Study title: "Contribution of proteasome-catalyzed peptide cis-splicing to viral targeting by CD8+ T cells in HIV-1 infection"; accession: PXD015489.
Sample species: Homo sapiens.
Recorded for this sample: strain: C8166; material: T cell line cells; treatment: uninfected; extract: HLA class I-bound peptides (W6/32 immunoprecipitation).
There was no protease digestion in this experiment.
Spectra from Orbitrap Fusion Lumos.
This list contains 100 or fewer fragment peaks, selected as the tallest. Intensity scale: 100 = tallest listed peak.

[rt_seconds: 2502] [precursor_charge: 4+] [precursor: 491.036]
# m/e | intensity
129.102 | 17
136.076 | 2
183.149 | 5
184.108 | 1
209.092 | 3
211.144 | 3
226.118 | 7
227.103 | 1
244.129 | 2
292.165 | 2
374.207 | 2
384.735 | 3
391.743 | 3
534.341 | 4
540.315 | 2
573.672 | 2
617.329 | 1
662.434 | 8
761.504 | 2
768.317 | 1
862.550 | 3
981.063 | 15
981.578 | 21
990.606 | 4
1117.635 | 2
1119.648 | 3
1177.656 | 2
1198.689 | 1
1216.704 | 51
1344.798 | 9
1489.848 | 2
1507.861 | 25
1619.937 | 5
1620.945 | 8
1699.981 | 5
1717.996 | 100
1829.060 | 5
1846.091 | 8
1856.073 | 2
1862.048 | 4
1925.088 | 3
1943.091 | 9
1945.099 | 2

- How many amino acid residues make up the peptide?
  Peptide length = 16 residues.

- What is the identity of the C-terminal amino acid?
  Residue: valine (V).

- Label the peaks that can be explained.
  imm(Y)	136.076
internal PI-CO	183.149
internal PI	211.144
b2-H2O	226.118
b2-NH3	227.103
b2	244.129
internal YK	292.165
internal PIY	374.207
y4	534.341
b5	617.329
y5	662.434
y6	761.504
y7	862.550
p++	981.063
y8	990.606
y9	1119.648
y10-H2O	1198.689
y10	1216.704
y11	1344.798
y12-H2O	1489.848
y12	1507.861
y13	1620.945
y14-H2O	1699.981
y14	1717.996
y15-NH3	1829.060
y15	1846.091

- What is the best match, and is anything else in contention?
  * DKPIYKPEQTVKFRIV 99%

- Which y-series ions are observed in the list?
  y4, y5, y6, y7, y8, y9, y10, y11, y12, y13, y14 and y15.